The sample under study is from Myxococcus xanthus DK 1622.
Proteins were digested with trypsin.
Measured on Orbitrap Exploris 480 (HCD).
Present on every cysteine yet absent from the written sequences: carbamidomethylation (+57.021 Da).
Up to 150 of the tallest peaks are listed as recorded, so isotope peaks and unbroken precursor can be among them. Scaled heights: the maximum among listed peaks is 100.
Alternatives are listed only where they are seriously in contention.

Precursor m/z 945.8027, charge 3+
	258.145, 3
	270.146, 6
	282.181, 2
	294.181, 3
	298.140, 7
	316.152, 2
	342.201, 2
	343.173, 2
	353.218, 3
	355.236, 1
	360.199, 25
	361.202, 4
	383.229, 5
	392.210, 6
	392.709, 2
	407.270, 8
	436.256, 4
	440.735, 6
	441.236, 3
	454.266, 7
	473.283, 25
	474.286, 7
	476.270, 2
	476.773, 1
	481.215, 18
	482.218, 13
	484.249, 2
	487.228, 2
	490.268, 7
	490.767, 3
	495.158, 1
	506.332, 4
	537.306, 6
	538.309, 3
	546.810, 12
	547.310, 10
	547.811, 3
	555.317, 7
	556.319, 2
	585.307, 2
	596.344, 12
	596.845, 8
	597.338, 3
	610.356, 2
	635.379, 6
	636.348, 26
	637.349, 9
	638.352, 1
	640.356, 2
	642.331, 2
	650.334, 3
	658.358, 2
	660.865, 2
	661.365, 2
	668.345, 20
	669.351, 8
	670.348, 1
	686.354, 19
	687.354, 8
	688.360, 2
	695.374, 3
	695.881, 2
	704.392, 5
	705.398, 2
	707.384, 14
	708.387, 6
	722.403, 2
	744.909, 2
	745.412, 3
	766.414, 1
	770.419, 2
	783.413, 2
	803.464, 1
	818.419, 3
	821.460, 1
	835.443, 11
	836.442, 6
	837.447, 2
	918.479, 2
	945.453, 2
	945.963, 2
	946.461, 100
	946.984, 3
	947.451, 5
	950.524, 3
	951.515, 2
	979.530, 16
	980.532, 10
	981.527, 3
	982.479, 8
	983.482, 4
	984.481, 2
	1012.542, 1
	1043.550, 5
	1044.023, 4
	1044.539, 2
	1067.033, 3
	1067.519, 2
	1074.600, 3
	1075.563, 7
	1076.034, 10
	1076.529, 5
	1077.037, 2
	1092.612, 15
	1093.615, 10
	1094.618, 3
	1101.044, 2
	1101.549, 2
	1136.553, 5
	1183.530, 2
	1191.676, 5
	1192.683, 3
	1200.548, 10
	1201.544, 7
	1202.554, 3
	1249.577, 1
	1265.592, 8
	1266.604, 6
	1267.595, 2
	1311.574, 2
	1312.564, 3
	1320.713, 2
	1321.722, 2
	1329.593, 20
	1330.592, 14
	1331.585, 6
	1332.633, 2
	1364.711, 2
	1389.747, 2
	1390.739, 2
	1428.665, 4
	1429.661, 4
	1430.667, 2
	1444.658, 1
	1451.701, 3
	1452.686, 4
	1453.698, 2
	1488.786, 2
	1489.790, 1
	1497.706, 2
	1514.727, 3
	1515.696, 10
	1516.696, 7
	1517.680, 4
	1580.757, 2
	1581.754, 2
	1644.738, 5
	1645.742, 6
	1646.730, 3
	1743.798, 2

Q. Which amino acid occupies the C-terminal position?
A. Arginine (R)

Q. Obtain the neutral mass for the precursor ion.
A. 2834.386 Da; that is (m/z − 1.00728) times 3.

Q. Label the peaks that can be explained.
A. 360.199 y3 +NAR, 473.283 y4 +L, 636.348 y5 +Y, 707.384 y6 +A, 835.443 y7 +Q, 982.479 y8 +M[Oxidation], 1200.548 y9 +W[Dioxidation], 1329.593 y10 +E, 1428.665 y11 +V, 1515.696 y12 +S, 1644.738 y13 +E, 1743.798 y14 +V, 270.146 b3 +TPA, 383.229 b4 +L, 454.266 b5 +A, 555.317 b6 +T, 686.354 b7 +M, 783.413 b8 +P, 979.530 b10 +PV, 1092.612 b11 +L, 1191.676 b12 +V, 1320.713 b13 +E, 343.173 y3-NH3, 818.419 y7-NH3, 918.479 y8-CH4SO, 1136.553 y9-CH4SO, 1183.530 y9-NH3, 1265.592 y10-CH4SO, 1311.574 y10-H2O, 1312.564 y10-NH3, 1451.701 y12-CH4SO, 436.256 b5-H2O, 537.306 b6-H2O, 668.345 b7-H2O, 1074.600 b11-H2O, 1389.747 b14-H2O, 355.236 a4, 658.358 a7, 282.181 int PAL, 294.181 int PPV, 298.140 int VES-H2O, 316.152 int VES, 342.201 int LVE, 353.218 int PALA, 495.158 int EW[Dioxidation]M[Oxidation], 506.332 int PPVLV, 585.307 int PALATM, 635.379 int PPVLVE, 361.202 y3 M+1, 474.286 y4 M+1, 538.309 b6-H2O M+1, 556.319 b6 M+1, 637.349 y5 M+1, 638.352 y5 M+2, 669.351 b7-H2O M+1, 670.348 b7-H2O M+2, 687.354 b7 M+1, 688.360 b7 M+2, 708.387 y6 M+1, 836.442 y7 M+1, 837.447 y7 M+2, 980.532 b10 M+1, 981.527 b10 M+2, 983.482 y8 M+1, 984.481 y8 M+2, 1093.615 b11 M+1, 1094.618 b11 M+2, 1192.683 b12 M+1, 1201.544 y9 M+1, 1202.554 y9 M+2, 1266.604 y10-CH4SO M+1, 1321.722 b13 M+1, 1330.592 y10 M+1, 1331.585 y10 M+2, 1390.739 b14-H2O M+1, 1429.661 y11 M+1, 1430.667 y11 M+2, 1516.696 y12 M+1, 1645.742 y13 M+1

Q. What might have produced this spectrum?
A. TPALATMPPVLVESVEW[Dioxidation]M[Oxidation]QAYLNAR
Match confidence: 0.90

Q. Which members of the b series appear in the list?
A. b3, b4, b5, b6, b7, b8, b10, b11, b12 and b13.